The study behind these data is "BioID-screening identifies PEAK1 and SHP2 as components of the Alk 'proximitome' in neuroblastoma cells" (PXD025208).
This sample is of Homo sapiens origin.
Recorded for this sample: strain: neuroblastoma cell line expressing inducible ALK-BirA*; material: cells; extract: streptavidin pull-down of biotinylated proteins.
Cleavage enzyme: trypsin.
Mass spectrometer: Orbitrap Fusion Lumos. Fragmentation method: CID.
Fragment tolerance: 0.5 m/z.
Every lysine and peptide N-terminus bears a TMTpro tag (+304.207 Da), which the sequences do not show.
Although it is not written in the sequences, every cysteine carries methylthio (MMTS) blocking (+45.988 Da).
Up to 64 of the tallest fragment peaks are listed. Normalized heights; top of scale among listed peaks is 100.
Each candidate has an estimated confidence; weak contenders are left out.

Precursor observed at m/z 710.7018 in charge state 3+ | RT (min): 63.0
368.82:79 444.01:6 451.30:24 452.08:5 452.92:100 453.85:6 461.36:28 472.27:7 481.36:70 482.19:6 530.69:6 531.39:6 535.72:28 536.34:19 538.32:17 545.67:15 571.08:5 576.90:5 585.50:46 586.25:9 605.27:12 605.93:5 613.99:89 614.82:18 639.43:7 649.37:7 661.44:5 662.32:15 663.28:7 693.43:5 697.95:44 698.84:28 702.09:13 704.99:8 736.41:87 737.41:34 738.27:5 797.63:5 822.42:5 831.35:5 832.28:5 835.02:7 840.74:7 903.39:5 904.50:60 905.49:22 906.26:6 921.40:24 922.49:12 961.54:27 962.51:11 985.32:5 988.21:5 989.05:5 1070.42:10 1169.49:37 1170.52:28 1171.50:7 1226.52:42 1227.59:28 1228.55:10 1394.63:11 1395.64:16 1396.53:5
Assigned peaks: y1 (451.30), y2 (538.32), y3 (639.43), y4 (736.41), y4^2 (368.82), y6 (904.50), y6^2 (452.92), y7 (961.54), y7^2 (481.36), y8^2 (530.69), b5 (822.42), b6 (921.40), b6^2 (461.36), b7 (1070.42), b7^2 (535.72), b8 (1169.49), b8^2 (585.50), b9 (1226.52), b9^2 (613.99), b10^2 (662.32), b11 (1394.63), b11^2 (697.95), y7-18^2 (472.27), b6-18 (903.39), b14-18^2 (831.35), y4 M+1 (737.41), y6 M+1 (905.49), b6 M+1 (922.49), y7 M+1 (962.51), b8 M+1 (1170.52), b9 M+1 (1227.59)
Candidates:
#1 MADEAVCVGPAPTSK: 99%
PTMs: only the fixed ones | Error: +0.9 ppm | Share of listed intensity explained: 79% | Cleavages seen: 10 of 14 | Source protein: Propionyl-CoA carboxylase alpha chain, mitochondrial (PCCA, P05165) | Protein positions: 105-119 | Taxon: Homo sapiens | Precursor neutral mass: 2129.084 Da | Residues whose order the peaks leave open: M1-A5